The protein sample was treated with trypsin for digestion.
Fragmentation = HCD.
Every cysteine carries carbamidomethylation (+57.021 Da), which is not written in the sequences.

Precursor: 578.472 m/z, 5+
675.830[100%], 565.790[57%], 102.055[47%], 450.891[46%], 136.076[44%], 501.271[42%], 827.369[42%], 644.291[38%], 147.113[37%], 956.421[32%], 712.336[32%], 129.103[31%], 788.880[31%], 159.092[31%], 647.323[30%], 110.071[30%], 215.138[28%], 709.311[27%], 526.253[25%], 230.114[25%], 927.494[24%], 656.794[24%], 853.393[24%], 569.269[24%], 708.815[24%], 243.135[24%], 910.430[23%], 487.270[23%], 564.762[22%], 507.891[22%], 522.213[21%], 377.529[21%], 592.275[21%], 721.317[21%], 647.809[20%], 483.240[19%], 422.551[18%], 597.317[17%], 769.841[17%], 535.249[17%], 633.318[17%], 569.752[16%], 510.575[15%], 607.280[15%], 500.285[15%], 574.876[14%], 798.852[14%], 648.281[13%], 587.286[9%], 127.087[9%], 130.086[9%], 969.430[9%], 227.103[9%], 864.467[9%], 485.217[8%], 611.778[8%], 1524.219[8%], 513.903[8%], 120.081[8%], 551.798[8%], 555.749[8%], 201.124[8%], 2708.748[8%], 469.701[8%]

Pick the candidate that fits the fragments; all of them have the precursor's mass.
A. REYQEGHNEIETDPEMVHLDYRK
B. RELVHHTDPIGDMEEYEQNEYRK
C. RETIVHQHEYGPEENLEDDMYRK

Best fit: C

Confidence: confident
Assignments: [(102.055, "imm(E)"), (110.071, "imm(H)"), (129.103, "y1-H2O"), (130.086, "y1-NH3"), (136.076, "imm(Y)"), (147.113, "y1"), (215.138, "int. TI"), (227.103, "int. PE"), (243.135, "int. LE"), (377.529, "b9^3+"), (450.891, "b11^3+"), (469.701, "y7-H2O^2+"), (483.240, "b12^3+"), (500.285, "b4"), (501.271, "b8^2+"), (526.253, "b13^3+"), (535.249, "y8^2+"), (565.790, "b9^2+"), (569.269, "b14^3+"), (574.876, "parent-H2O^5+"), (592.275, "y9^2+"), (597.317, "y4"), (607.280, "b15^3+"), (647.323, "b10^2+"), (648.281, "y10-NH3^2+"), (656.794, "y10^2+"), (675.830, "b11^2+"), (712.336, "y5"), (721.317, "y11^2+"), (769.841, "y12^2+"), (788.880, "b13^2+"), (827.369, "y6"), (853.393, "b14^2+"), (864.467, "b7"), (910.430, "b15^2+"), (956.421, "y7")]